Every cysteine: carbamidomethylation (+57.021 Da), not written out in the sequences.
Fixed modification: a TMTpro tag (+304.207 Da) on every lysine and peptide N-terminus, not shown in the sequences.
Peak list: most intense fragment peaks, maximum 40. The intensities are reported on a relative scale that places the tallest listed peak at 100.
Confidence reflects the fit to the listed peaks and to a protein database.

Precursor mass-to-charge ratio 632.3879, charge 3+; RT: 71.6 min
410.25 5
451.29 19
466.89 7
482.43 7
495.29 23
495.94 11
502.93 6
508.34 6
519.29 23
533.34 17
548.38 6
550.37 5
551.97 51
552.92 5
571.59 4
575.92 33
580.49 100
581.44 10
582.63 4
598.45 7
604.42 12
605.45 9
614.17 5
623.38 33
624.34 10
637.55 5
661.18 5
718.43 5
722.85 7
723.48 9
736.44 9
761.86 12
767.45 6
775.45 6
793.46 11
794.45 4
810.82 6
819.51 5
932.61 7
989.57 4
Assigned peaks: 451.29 (y1); 466.89 (b6 2+); 482.43 (y7 2+); 495.29 (b7 2+); 508.34 (y2); 551.97 (b8 2+); 580.49 (b9 2+); 623.38 (y3); 624.34 (y3 M+1); 718.43 (y4-H2O); 736.44 (y4); 775.45 (y5-H2O); 793.46 (y5); 794.45 (y5 M+1); 819.51 (b5); 932.61 (b6); 989.57 (b7)
Rank 1: VTSQVLGLGIN[Deamidated]GK
Estimated probability: 90%
Formula: C72[13C]14H149N17[15N]4O25
Theoretical neutral mass: 1894.1385 Da
Error: +1.8 ppm
Intensity explained: 59%
Backbone bonds with an ion: 8 of 12
Protein's organism: Homo sapiens
Precursor neutral mass: 1894.142 Da
Stretches of unproven order: V1-V5

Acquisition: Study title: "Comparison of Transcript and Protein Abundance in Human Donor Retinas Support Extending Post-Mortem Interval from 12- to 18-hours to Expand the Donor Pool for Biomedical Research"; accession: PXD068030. Derived from Homo sapiens. Sample conditions: material: retina (macular punch inferior to fovea); mixed in multiplex: post-mortem interval 12 h and 18 h, 7 donors; fraction: high pH fraction 32% acetonitrile. The peptides result from digestion with trypsin. These are CID spectra acquired on Orbitrap Eclipse. Fragment tolerance: 0.5 m/z.